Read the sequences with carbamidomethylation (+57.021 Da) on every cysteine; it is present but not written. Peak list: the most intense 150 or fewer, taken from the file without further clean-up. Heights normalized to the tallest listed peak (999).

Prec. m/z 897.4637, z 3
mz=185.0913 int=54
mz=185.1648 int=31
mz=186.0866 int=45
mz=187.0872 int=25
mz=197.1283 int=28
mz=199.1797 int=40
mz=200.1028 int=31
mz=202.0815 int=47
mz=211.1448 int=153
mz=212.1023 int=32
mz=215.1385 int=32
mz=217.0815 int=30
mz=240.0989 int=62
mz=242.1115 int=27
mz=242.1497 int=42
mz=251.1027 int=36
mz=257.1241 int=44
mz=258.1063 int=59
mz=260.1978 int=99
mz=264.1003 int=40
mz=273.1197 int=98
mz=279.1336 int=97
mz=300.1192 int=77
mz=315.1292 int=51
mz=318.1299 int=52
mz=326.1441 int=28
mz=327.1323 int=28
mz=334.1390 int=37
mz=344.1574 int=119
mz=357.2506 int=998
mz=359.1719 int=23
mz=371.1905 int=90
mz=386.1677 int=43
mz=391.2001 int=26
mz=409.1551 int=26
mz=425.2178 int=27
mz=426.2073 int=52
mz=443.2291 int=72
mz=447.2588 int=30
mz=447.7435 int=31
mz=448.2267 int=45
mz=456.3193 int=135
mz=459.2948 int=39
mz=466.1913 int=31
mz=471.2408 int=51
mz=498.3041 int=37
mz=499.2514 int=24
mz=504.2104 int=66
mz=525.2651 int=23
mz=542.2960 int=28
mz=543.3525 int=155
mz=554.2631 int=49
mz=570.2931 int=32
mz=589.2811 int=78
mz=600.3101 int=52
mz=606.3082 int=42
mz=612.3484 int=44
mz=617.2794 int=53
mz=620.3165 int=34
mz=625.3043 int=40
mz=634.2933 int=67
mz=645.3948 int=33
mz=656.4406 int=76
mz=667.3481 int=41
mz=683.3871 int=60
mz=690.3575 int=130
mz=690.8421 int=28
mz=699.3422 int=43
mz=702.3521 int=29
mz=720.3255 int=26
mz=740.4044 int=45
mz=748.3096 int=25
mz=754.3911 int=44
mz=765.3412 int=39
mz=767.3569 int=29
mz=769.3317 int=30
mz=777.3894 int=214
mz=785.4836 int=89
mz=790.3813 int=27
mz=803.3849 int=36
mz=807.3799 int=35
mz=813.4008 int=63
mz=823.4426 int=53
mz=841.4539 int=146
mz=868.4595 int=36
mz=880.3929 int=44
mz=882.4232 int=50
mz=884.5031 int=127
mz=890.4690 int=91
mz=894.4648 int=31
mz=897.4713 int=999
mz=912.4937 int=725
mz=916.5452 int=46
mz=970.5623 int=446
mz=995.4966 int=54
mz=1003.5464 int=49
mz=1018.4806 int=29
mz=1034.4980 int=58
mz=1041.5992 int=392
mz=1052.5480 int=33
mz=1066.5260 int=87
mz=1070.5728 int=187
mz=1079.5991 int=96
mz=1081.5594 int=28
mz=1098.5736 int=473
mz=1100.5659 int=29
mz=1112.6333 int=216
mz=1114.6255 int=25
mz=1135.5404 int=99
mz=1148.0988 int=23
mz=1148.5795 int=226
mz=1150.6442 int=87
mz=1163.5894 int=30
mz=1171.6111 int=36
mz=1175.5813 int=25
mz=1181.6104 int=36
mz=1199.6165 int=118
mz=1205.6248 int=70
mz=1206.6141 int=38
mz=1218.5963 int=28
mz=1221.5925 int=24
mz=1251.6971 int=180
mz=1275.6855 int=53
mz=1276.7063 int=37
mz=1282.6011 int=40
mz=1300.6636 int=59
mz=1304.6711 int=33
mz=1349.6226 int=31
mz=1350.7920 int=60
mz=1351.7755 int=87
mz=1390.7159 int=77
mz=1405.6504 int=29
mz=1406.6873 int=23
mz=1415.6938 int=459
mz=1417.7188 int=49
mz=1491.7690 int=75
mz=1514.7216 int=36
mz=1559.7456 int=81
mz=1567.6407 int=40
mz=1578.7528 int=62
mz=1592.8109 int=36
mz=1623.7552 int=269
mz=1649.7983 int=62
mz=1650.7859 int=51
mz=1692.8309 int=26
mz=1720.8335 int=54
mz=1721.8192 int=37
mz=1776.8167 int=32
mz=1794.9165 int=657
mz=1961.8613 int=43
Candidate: LRVENAGTAWTTDYAAGQEISVPLK, probability 0.99
Chemical formula: C119H188N32O39
Calculated monoisotopic mass: 2689.3711 Da
Cleavages seen: 19 of 24
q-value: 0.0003
Protein's organism: Streptomyces rimosus
Neutral mass: 2689.369 Da
Order taken from the database: L1-E4, G17-Q18, L24-K25
Fragment matches:
897.4713	p^3
357.2506	y3
912.4937	b9
1098.5736	b10
1415.6938	b13
970.5623	y9
1041.5992	y10
1112.6333	y11
1070.5728	a10
543.3525	y5
211.1448	internal PL
841.4539	b8
456.3193	y4
884.5031	a9
344.1574	internal NAGT
1199.6165	b11
260.1978	y2
371.1905	internal QEI
785.4836	y7
1390.7159	y13
300.1192	internal TTD-18
656.4406	y6
1491.7690	y14
504.2104	internal WTTD
1578.7528	b14
1649.7983	b15
683.3871	b6
1300.6636	b12
995.4966	y19-18^2
1720.8335	b16
1275.6855	y12
823.4426	b8-18
600.3101	b11^2
318.1299	internal TTD
315.1292	internal ENA
186.0866	internal NA
740.4044	b7
257.1241	internal AGQ
612.3484	b5
386.1677	internal AGQE
699.3422	b13-18^2
498.3041	b4
1592.8109	y15
1181.6104	b11-18
200.1028	internal AAG
447.7435	b9-18^2
217.0815	internal TD
1081.5594	b10-17
197.1283	internal VP
1692.8309	a16
359.1719	internal TAW

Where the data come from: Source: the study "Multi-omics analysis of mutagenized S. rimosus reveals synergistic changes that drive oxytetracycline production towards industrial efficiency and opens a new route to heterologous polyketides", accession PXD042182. The sample analysed here came from Streptomyces rimosus subsp. rimosus. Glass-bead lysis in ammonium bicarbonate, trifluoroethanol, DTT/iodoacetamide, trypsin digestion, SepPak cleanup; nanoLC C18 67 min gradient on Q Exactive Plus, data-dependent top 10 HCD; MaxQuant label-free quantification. Conditions of this sample: material: cells. Peptides were generated by digestion with trypsin. Multiply charged fragments may be listed at their singly charged m/z, since the data were charge-deconvoluted.